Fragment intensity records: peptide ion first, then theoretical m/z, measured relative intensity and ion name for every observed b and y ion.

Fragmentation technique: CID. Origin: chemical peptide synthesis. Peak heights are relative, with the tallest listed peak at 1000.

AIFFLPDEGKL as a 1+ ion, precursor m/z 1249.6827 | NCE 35
446.261 : 70 y4
479.265 : 130 b4
592.349 : 120 b5
658.341 : 1000 y6
689.402 : 10 b6
771.425 : 270 y7
804.429 : 20 b7
918.493 : 160 y8
933.472 : 140 b8
990.493 : 100 b9
1065.562 : 270 y9
1118.588 : 100 b10
1178.646 : 50 y10

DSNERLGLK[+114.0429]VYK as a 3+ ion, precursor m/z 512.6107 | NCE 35
147.113 : 10 y1
203.066 : 80 b2
301.630 : 10 b5++
310.176 : 160 y2
326.195 : 60 y4++
358.172 : 20 b6++
382.737 : 70 y5++
386.683 : 30 b7++
409.245 : 200 y3
411.248 : 110 y6++
443.225 : 70 b8++
446.152 : 30 b4
467.790 : 40 y7++
545.840 : 210 y8++
564.294 : 90 b9++
602.253 : 80 b5
610.362 : 250 y9++
613.828 : 110 b10++
651.382 : 220 y4
667.383 : 1000 y10++
695.360 : 170 b11++
710.899 : 150 y11++
715.337 : 50 b6
764.466 : 60 y5
772.358 : 60 b7
821.488 : 80 y6
885.442 : 80 b8
934.572 : 20 y7

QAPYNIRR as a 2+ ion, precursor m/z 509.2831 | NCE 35
175.119 : 340 y1
200.103 : 60 b2
279.677 : 10 y4++
297.156 : 10 b3
331.220 : 30 y2
361.209 : 20 y5++
409.735 : 1000 y6++
422.227 : 40 b7++
444.304 : 40 y3
445.254 : 150 y7++
460.219 : 20 b4
558.347 : 30 y4
687.346 : 20 b6
721.410 : 20 y5
818.463 : 250 y6
843.447 : 340 b7